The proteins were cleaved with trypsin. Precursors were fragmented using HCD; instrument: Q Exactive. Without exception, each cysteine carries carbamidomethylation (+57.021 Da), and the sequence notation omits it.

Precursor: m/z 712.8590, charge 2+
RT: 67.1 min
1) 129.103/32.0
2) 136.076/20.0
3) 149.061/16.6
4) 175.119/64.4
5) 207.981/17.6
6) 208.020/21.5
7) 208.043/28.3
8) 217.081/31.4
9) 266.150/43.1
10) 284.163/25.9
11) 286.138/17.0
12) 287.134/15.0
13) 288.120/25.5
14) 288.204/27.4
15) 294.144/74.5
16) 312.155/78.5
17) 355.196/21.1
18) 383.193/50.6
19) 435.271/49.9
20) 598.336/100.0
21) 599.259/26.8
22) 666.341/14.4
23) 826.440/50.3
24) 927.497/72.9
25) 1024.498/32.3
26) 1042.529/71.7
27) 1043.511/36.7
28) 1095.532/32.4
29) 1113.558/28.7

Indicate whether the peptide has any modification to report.
Yes; cyclisation to pyroglutamate on the N-terminus.

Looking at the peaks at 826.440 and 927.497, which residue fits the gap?
They sit 101.057 apart, and that matches threonine (T) (residue mass 101.048).

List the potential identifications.
[Gln->pyro-Glu]-QTVADTLDYFLR (99%)

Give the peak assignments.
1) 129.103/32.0 n/a
2) 136.076/20.0 imm. Y
3) 149.061/16.6 n/a
4) 175.119/64.4 y1
5) 207.981/17.6 n/a
6) 208.020/21.5 n/a
7) 208.043/28.3 n/a
8) 217.081/31.4 DT internal
9) 266.150/43.1 n/a
10) 284.163/25.9 a3
11) 286.138/17.0 VAD internal
12) 287.134/15.0 n/a
13) 288.120/25.5 ADT internal
14) 288.204/27.4 y2
15) 294.144/74.5 b3-18
16) 312.155/78.5 b3
17) 355.196/21.1 a4
18) 383.193/50.6 b4
19) 435.271/49.9 y3
20) 598.336/100.0 y4
21) 599.259/26.8 n/a
22) 666.341/14.4 n/a
23) 826.440/50.3 y6
24) 927.497/72.9 y7
25) 1024.498/32.3 n/a
26) 1042.529/71.7 y8
27) 1043.511/36.7 n/a
28) 1095.532/32.4 n/a
29) 1113.558/28.7 y9

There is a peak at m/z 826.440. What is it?
At m/z 826.440: y6, corresponding to the last 6 residues (LDYFLR), charge 1+.

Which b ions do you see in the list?
b3 and b4.

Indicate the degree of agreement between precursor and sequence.
The deviation from the calculated m/z of 712.8564 is +3.6 ppm.

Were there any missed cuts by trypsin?
None present.